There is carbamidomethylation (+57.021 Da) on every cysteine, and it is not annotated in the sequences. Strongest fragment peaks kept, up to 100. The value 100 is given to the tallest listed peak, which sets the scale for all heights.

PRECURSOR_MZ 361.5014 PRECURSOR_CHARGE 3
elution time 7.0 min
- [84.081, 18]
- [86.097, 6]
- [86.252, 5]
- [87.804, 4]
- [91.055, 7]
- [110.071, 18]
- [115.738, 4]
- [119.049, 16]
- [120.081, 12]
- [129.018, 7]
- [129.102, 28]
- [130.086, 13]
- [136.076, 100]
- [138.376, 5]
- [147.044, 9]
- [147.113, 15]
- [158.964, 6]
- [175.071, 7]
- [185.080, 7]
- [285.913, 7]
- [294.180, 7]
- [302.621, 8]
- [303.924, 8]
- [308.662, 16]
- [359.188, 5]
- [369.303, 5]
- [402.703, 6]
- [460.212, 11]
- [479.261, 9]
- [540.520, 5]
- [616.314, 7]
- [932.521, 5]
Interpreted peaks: 147.113 y1; 294.180 y2; 479.261 y4; 616.314 y5; 308.662 y5 2+; 359.188 y6 2+; 402.703 y7 2+; 460.212 y8 2+; 302.621 b5 2+; 129.102 y1-H2O; 130.086 y1-NH3; 84.081 immonium K-NH3; 110.071 immonium H; 120.081 immonium F; 136.076 immonium Y
Possible sequences:
  YDSTHGQFK | 99%
Chemical formula: C48H67N13O16; Share of listed intensity explained: 71%; Bonds covered: 7 of 8; Organism: Aspergillus brasiliensis; Precursor neutral mass: 1081.482 Da

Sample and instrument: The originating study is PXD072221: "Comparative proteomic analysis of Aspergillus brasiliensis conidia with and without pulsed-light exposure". The sample was sourced from Aspergillus brasiliensis CBS 101740. Sample details: strain: CBS 101740; material: conidia; treatment: pulsed light; dose: 1.24 J/cm2. Protein digestion was performed with trypsin. Source instrument: Q Exactive HF.